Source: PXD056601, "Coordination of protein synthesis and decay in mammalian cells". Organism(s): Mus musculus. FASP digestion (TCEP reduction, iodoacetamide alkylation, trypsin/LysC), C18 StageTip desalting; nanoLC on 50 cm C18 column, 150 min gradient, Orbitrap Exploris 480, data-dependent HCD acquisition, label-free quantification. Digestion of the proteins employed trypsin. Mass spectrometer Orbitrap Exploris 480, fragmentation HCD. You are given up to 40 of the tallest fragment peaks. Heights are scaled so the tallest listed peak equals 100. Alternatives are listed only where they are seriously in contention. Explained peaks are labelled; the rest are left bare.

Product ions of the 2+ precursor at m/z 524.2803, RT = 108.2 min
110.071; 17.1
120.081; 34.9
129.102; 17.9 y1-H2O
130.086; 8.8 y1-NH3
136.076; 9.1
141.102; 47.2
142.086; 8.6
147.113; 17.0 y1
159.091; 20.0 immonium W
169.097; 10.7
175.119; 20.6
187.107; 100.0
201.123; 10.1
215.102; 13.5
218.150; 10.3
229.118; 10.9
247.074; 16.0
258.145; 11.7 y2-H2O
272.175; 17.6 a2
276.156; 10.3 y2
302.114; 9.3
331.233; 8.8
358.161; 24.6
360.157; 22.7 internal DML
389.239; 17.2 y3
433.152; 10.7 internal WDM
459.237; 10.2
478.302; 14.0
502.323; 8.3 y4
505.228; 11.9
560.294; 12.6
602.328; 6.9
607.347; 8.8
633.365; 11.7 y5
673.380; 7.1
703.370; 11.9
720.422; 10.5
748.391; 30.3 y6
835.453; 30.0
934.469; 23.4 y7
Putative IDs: {"IWDMLLEK": "confident, 99%"}
Modifications: none; Elemental formula: C49H78N10O13S; Error: -1.0 ppm; Share of listed intensity explained: 32%; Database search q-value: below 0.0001; Protein: Kinetochore-associated protein 1 (Kntc1, Q8C3Y4); Taxon: Mus musculus; Observed mass: 1046.546 Da; Order not shown by the fragments: none
Probably co-isolated: DVDLEFLAK, charge 2, m/z 525.28; its peaks: b2 215.10, y2 218.15, y3 331.23, y4 478.30, y5 607.35, y7 835.45